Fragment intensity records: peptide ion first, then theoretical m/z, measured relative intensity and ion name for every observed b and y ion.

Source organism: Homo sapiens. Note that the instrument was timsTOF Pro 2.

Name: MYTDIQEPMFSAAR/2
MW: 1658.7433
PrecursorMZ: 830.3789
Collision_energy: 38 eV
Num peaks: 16
317.193 77 y3
396.159 19 b3
404.225 48 y4
511.186 100 b4
551.294 71 y5
624.270 87 b5
682.334 55 y6
752.328 40 b6
779.387 86 y7
881.371 55 b7
908.429 34 y8
1036.488 76 y9
1149.572 20 y10
1264.599 56 y11
1343.565 65 b11
1365.647 31 y12

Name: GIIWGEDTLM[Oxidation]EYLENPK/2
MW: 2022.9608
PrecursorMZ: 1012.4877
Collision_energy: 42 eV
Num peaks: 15
244.166 51 y2
284.197 100 b3
358.208 35 y3
470.276 42 b4
487.251 39 y4
600.335 28 y5
763.398 37 y6
872.415 27 b8
892.441 40 y7
985.499 17 b9
1132.534 74 b10
1261.577 5 b11
1424.640 14 b12
1537.724 10 b13
1666.767 23 b14

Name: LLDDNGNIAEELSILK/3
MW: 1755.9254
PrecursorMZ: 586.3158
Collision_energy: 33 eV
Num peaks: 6
227.175 96 b2
571.272 100 b5
765.886 79 y14++
822.428 24 y15++
926.458 95 b9
1384.659 32 b13

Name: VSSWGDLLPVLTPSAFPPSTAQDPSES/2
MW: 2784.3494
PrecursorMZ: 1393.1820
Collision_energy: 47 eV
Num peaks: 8
419.177 100 y4
534.204 85 y5
1115.485 63 y11
1167.641 68 b11
1262.554 49 y12
1268.688 68 b12
1333.591 53 y13
1517.675 69 y15

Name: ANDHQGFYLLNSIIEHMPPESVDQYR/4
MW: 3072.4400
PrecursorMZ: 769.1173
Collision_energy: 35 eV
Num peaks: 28
340.672 59 y5++
466.241 80 y3
545.762 39 y9++
566.232 62 b5
581.268 25 y4
623.253 48 b6
637.302 62 b11++
679.812 59 y11++
680.336 71 y5
680.818 100 b12++
767.368 30 y6
770.322 56 b7
800.875 51 y13++
857.417 62 y14++
858.423 56 b15++
900.933 63 y15++
926.952 72 b16++
933.385 37 b8
957.954 81 y16++
992.473 93 b17++
993.464 54 y8
1040.999 67 b18++
1046.469 69 b9
1090.516 61 y9
1159.553 8 b10
1221.557 20 y10
1358.616 20 y11
1487.658 9 y12

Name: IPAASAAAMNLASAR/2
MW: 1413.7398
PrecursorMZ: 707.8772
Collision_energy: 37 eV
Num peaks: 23
211.144 36 b2
246.156 29 y2
282.181 57 b3
333.188 33 y3
353.218 100 b4
404.225 37 y4
440.250 10 b5
511.287 10 b6
517.309 36 y5
582.325 34 b7
631.352 18 y6
653.362 29 b8
762.393 78 y7
784.402 25 b9
833.430 84 y8
898.445 21 b10
904.467 88 y9
975.504 26 y10
1011.529 17 b11
1062.536 92 y11
1133.573 57 y12
1204.610 24 y13
1301.663 24 y14